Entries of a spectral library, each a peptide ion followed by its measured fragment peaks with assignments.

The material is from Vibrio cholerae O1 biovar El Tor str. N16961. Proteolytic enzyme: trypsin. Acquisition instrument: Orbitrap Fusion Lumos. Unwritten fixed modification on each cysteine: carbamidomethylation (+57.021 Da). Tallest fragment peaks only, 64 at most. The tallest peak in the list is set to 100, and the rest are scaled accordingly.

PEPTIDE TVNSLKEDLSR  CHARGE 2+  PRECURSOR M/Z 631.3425
101.071   11
102.055   17 [E immonium]
110.071   13
120.081   9
129.103   33
136.075   10
143.082   10
147.112   15
161.092   20
171.076   22
173.129   100 [a2]
175.119   41 [y1]
187.072   12
189.087   32
201.123   49 [b2]
202.082   13 [NS internal]
215.139   14
231.062   23
273.072   9
274.103   12
297.154   10 [b3-H2O]
300.119   24
302.099   43
303.179   12
315.168   21 [b3]
357.140   10
375.238   29 [y3]
376.194   20
384.187   15 [b4-H2O]
402.202   11 [b4]
430.160   10
473.283   70
474.270   10 [y8²⁺]
489.277   19
490.263   10 [y4]
522.774   12 [y9-NH3²⁺]
531.283   82 [y9²⁺]
543.240   11
572.355   67
580.818   18 [y10²⁺]
600.306   11
617.339   27
619.307   45 [y5]
622.334   26 [precursor-H2O²⁺]
622.827   25 [precursor-NH3²⁺]
659.347   17
671.423   29
730.424   10
747.402   82 [y6]
758.451   93
787.441   63
829.452   30
858.478   32
860.488   35 [y7]
887.477   26
888.467   9
900.491   10
944.518   96
947.522   34 [y8]
1043.527   10
1044.527   25 [y9-NH3]
1055.546   15
1061.560   98 [y9]
1073.557   51
Assignment confidence: high

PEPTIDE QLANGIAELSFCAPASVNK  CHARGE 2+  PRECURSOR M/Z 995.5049
101.923   12
102.055   17 [E immonium]
104.847   14
110.071   14
120.081   45 [F immonium]
127.431   16
129.102   61 [y1-H2O]
130.396   20
136.075   56
137.854   17
147.112   73 [y1]
150.588   19
163.100   18
172.108   21
175.119   100
197.128   37
200.103   22
201.086   31
211.142   24
214.155   54 [a2]
214.577   20
215.138   22
242.149   32 [b2]
244.093   39
244.131   21 [y2-NH3]
244.166   22
258.144   22 [ASV internal]
313.189   47 [b3]
364.401   21
365.221   21
390.282   20
399.231   24
409.698   25
425.243   24
447.258   45 [y4]
467.224   22 [b5-NH3]
488.035   21
569.326   26
615.349   93 [y6]
774.266   26
889.440   25
952.528   86
963.510   29
977.482   58
978.533   41
993.489   29 [y9]
1009.452   26
1062.542   34
1080.504   36 [y10]
1193.595   34 [y11]
1322.668   26
1393.655   36 [y13]
Assignment confidence: high